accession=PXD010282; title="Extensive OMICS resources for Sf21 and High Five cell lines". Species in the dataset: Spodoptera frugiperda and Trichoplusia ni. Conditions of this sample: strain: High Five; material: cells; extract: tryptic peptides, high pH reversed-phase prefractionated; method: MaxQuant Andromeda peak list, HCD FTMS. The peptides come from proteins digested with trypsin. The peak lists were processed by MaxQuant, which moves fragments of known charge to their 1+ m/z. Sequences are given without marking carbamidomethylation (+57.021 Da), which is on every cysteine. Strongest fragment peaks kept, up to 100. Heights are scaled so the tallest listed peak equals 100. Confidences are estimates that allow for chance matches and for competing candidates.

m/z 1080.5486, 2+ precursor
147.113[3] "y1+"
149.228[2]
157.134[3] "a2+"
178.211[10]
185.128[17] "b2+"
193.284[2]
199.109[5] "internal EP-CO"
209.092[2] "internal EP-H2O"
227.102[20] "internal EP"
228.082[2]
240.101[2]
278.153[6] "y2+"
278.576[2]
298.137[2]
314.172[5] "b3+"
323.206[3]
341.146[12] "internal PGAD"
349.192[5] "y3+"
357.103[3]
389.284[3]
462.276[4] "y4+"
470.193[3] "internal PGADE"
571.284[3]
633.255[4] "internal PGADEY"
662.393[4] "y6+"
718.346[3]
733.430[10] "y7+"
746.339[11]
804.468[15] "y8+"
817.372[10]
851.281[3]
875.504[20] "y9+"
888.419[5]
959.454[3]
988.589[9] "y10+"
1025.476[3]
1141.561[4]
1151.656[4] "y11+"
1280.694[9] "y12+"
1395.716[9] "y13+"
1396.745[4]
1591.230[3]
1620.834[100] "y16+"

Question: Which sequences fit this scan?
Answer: LAEPEPGADEYLAAATVLAMK (prob. 99%)